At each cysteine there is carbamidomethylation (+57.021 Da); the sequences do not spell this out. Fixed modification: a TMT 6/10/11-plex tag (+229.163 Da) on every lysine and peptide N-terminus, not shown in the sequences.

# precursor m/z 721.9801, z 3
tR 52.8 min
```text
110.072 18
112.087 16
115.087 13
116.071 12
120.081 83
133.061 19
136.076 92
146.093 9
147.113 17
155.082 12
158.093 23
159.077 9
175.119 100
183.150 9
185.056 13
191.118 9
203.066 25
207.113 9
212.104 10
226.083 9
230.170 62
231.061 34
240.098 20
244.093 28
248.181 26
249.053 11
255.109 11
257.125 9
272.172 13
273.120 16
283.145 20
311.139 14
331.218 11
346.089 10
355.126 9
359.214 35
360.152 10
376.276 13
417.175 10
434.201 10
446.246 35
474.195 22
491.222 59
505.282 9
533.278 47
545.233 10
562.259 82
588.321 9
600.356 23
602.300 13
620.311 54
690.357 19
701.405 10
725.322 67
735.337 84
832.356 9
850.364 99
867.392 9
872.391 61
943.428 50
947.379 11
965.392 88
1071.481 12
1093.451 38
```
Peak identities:
175.119: y_1
434.201: y_4
491.222: y_5
562.259: y_6
725.322: y_7
872.391: y_8
943.428: y_9
1071.481: y_10
359.214: b_1
446.246: b_2
533.278: b_3
620.311: b_4
735.337: b_5
850.364: b_6
965.392: b_7
1093.451: b_8
158.093: y_1-17
273.120: y_2-17
360.152: y_3-17
417.175: y_4-17
474.195: y_5-17
545.233: y_6-17
602.300: b_4-18
832.356: b_6-18
947.379: b_7-18
331.218: a_1
505.282: a_3
185.056: int SD-18
203.066: int SD
231.061: int DD
244.093: int DQ
257.125: int QQ
283.145: int FY-28
311.139: int FY
346.089: int DDD
112.087: R-17 immonium
120.081: F immonium
136.076: Y immonium
230.170: tag ion
Best candidate: ESSSDDDQQAFYAGGSDR 0.99
PTMs: only the fixed ones
Chemical formula: C85[13C]4H131N24[15N]O38
Precursor error: -0.3 ppm
Share of listed intensity explained: 82%
Protein match: GH01724p (p47, Q7K3Z3)
Residues: 116-133
Taxon: Drosophila melanogaster
Order not shown by the fragments: G15-D17

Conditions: Derived from Drosophila melanogaster. Sample details: extract: iPOND streptavidin pull-down of EdU-labelled nascent chromatin; multiplexed conditions: EdU pulse and thymidine chase replicates. Peptides were generated by digestion with trypsin. Spectra were acquired by HCD fragmentation.